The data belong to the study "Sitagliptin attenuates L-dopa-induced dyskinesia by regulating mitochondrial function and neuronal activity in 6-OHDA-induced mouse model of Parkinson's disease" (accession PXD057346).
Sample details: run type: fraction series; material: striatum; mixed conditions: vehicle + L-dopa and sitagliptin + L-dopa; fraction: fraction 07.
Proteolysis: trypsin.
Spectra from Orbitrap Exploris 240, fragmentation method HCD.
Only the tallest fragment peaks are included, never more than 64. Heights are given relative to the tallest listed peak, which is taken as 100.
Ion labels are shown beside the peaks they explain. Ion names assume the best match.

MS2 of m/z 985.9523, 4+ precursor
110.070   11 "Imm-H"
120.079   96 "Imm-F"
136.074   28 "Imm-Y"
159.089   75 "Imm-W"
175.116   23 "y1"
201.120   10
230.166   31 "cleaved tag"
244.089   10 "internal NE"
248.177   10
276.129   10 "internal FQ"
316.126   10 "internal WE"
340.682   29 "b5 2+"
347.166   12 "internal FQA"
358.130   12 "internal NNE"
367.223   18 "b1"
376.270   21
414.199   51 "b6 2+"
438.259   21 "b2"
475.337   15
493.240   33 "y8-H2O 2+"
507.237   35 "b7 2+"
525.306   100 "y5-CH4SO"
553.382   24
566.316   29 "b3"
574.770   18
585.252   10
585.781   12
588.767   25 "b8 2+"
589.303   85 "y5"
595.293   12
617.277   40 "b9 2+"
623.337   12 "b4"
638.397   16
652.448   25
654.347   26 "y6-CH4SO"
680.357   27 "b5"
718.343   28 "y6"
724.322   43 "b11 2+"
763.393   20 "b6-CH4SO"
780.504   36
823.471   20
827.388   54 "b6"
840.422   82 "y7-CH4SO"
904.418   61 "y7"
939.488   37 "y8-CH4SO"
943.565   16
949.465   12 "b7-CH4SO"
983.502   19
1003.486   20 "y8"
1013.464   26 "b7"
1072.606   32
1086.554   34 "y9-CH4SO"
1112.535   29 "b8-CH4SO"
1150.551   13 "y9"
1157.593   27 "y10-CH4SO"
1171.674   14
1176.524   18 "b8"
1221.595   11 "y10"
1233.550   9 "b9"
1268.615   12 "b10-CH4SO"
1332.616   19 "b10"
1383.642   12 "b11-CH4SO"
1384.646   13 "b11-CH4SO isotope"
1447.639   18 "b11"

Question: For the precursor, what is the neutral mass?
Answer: From (m/z − 1.00728) × 4 we get 3939.780 Da.

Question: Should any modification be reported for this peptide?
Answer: Yes (a TMT 6/10/11-plex tag on the N-terminus, oxidation on M6 and oxidation on M30).

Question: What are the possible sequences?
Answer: (tmt)-HAQGGM(ox)WYGVDINNENIADNFQAFVWEPAM(ox)VR
Confidence in the match: 99%

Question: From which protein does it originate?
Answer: T-complex protein 1 subunit eta (Cct7, P80313), residues 468 to 499.

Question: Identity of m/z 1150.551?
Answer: Identity of m/z 1150.551: y9 - the last 9 residues (FVWEPAMVR), charge 1+.